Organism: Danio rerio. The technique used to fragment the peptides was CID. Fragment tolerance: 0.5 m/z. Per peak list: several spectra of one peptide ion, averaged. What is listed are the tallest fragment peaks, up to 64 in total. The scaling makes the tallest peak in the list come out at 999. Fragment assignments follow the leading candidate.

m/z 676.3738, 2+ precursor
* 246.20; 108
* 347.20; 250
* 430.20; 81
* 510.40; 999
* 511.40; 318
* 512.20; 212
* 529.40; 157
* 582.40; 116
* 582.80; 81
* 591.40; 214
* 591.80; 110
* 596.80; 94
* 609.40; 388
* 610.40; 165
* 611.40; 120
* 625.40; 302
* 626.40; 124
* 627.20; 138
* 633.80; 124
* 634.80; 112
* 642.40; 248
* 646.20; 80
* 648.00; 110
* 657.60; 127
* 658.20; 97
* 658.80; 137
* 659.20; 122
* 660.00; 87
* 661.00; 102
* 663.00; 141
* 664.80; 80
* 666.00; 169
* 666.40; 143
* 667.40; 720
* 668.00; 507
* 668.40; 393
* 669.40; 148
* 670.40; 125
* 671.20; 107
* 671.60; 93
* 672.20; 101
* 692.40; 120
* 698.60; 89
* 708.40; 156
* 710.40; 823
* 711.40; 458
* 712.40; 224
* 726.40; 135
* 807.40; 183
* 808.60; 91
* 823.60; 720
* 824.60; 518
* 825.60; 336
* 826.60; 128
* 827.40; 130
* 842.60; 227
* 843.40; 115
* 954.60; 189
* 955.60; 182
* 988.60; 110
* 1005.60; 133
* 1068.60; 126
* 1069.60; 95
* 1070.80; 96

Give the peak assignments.
m/z 246.20: y2
m/z 347.20: y3
m/z 510.40: y4
m/z 609.40: y5
m/z 710.40: y6
m/z 823.60: y7
m/z 954.60: y8
m/z 1068.60: y9
m/z 529.40: b5
m/z 642.40: b6
m/z 842.60: b8
m/z 1005.60: b9
m/z 625.40: b6-NH3
m/z 988.60: b9-NH3
m/z 591.40: y5-H2O or y10 2+
m/z 667.40: prec-H2O 2+
m/z 511.40: y4 isotope
m/z 610.40: y5 isotope
m/z 626.40: b6-NH3 isotope
m/z 711.40: y6 isotope
m/z 843.40: b8 isotope
m/z 1069.60: y9 isotope

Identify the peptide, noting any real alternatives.
VALNMLTVYTAR (almost certain)